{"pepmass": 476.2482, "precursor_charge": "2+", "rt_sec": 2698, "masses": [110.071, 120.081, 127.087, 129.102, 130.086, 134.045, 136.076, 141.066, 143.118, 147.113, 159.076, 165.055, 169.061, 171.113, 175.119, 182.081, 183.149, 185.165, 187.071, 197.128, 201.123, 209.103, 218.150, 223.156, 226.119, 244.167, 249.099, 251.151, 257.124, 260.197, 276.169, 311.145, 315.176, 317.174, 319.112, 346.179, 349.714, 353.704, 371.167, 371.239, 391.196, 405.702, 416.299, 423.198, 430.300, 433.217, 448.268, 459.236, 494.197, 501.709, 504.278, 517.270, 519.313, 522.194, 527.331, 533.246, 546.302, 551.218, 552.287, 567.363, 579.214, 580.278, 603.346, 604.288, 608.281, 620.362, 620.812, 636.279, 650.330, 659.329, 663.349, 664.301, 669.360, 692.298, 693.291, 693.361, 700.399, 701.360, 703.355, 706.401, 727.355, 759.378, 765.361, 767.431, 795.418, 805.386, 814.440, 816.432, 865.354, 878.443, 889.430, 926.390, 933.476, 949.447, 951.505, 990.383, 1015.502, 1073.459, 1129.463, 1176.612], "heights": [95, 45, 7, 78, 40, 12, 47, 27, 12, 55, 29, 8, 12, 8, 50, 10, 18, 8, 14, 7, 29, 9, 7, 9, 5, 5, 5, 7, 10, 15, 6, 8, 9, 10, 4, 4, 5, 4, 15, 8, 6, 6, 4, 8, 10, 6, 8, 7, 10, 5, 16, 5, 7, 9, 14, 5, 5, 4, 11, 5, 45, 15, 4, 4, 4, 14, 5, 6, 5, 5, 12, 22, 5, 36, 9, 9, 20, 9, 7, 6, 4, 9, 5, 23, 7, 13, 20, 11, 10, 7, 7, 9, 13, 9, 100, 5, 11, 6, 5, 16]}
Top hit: [-17.0265]-QSADHGLLK
Estimated confidence: fairly confident
Next best: none close
PTMs: cyclisation to pyroglutamate on the N-terminus; Formula: C41H66N12O14; Precursor neutral mass: 950.482 Da; Stretches of unproven order: Q1-D4
What each peak is: y1 +K at 147.113 | y2 +L at 260.197 | y4 +GL at 430.300 | y5 +H at 567.363 | b5 at 522.194 | b6 +G at 579.214 | b7 +L at 692.298 | b8 +L at 805.386 | y1-H2O at 129.102 | y1-NH3 at 130.086 | a5 at 494.197 | a6 at 551.218 | a7 at 664.301 | internal DHGL at 423.198 | H immonium at 110.071

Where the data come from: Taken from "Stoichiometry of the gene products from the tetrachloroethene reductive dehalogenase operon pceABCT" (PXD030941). Proteolysis was carried out with trypsin. The measurements were made on Orbitrap Exploris 480.